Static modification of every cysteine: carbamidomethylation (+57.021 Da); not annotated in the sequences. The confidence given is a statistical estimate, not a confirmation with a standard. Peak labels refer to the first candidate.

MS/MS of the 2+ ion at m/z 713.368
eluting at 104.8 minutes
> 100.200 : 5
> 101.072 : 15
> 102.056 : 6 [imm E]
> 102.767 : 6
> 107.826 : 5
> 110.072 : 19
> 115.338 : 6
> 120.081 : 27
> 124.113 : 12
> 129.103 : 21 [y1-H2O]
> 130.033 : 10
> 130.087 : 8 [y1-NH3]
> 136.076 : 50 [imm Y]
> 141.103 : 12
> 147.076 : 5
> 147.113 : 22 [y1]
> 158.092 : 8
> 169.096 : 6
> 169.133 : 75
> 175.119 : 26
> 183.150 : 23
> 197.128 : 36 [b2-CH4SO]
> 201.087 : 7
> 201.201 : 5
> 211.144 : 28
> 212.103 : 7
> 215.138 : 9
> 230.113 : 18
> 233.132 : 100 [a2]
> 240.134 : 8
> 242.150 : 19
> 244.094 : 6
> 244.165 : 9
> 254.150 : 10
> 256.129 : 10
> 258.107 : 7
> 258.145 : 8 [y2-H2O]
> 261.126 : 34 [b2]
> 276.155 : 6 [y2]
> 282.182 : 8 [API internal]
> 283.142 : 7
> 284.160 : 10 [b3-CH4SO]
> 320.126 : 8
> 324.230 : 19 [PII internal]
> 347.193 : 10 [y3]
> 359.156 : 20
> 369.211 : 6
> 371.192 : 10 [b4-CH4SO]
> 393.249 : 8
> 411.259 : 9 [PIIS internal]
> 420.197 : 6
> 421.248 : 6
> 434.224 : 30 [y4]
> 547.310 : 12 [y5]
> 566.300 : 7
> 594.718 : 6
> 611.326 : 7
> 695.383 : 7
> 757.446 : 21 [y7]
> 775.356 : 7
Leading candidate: M[+15.9949]LSSYAPIISAEK (very high, 99%)
Calculated monoisotopic mass: 1424.7221 Da | Explained intensity: 46% | Order not fixed by the main ion series: M1-L2, S3-A6, P7-I8

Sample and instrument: Taxonomy: Chlamydomonas reinhardtii. Sample details: strain: M32; genotype: wild type; material: isolated cilia. Digestion protease: trypsin. Measured on Q Exactive HF (HCD).